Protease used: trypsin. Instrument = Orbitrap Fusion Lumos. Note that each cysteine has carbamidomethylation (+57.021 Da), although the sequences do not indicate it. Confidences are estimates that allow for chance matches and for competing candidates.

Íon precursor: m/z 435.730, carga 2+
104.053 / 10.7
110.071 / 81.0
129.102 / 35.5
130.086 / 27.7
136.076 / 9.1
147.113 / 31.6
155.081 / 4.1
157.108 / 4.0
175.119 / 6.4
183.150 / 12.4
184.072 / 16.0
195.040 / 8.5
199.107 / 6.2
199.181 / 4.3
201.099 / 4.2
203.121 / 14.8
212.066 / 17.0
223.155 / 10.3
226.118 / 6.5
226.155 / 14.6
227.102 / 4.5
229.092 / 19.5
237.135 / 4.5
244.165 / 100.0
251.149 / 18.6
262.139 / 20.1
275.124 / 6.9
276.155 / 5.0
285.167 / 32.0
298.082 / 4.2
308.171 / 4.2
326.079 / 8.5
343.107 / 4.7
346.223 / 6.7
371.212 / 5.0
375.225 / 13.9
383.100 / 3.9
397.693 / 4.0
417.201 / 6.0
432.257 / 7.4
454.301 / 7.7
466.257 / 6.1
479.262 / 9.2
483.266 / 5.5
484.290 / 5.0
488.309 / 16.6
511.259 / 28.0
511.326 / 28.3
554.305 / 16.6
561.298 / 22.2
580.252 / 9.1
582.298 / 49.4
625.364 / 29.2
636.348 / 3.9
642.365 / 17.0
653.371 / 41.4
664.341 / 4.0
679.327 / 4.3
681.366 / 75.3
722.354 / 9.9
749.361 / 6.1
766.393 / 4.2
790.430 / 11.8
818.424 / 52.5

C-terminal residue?
The residue is lysine (K).

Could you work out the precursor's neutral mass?
Take the m/z, subtract 1.00728, multiply what remains by 2, and you get 869.445 Da.

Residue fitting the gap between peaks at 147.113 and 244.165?
Here the gap is 97.052, a match for proline (P) with its residue mass of 97.053.

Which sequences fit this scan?
NNMGPIPK
Confidence in the match: confident

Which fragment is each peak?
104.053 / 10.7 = immonium M
110.071 / 81.0 = ?
129.102 / 35.5 = y1-H2O
130.086 / 27.7 = y1-NH3
136.076 / 9.1 = ?
147.113 / 31.6 = y1
155.081 / 4.1 = ?
157.108 / 4.0 = ?
175.119 / 6.4 = ?
183.150 / 12.4 = ?
184.072 / 16.0 = ?
195.040 / 8.5 = ?
199.107 / 6.2 = ?
199.181 / 4.3 = ?
201.099 / 4.2 = a2
203.121 / 14.8 = ?
212.066 / 17.0 = b2-NH3
223.155 / 10.3 = ?
226.118 / 6.5 = ?
226.155 / 14.6 = y2-H2O
227.102 / 4.5 = ?
229.092 / 19.5 = b2
237.135 / 4.5 = ?
244.165 / 100.0 = y2
251.149 / 18.6 = ?
262.139 / 20.1 = ?
275.124 / 6.9 = ?
276.155 / 5.0 = ?
285.167 / 32.0 = ?
298.082 / 4.2 = ?
308.171 / 4.2 = ?
326.079 / 8.5 = ?
343.107 / 4.7 = b3-NH3
346.223 / 6.7 = ?
371.212 / 5.0 = ?
375.225 / 13.9 = ?
383.100 / 3.9 = ?
397.693 / 4.0 = ?
417.201 / 6.0 = ?
432.257 / 7.4 = ?
454.301 / 7.7 = y4
466.257 / 6.1 = ?
479.262 / 9.2 = ?
483.266 / 5.5 = ?
484.290 / 5.0 = ?
488.309 / 16.6 = ?
511.259 / 28.0 = ?
511.326 / 28.3 = y5
554.305 / 16.6 = ?
561.298 / 22.2 = ?
580.252 / 9.1 = ?
582.298 / 49.4 = ?
625.364 / 29.2 = ?
636.348 / 3.9 = ?
642.365 / 17.0 = y6
653.371 / 41.4 = ?
664.341 / 4.0 = ?
679.327 / 4.3 = ?
681.366 / 75.3 = ?
722.354 / 9.9 = ?
749.361 / 6.1 = ?
766.393 / 4.2 = ?
790.430 / 11.8 = ?
818.424 / 52.5 = ?

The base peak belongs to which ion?
The ion at m/z 244.165 is y2, corresponding to the last 2 residues (PK), charge 1+.

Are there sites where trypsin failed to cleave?
Zero.

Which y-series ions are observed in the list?
y1, y2, y4, y5 and y6.

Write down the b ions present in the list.
b2.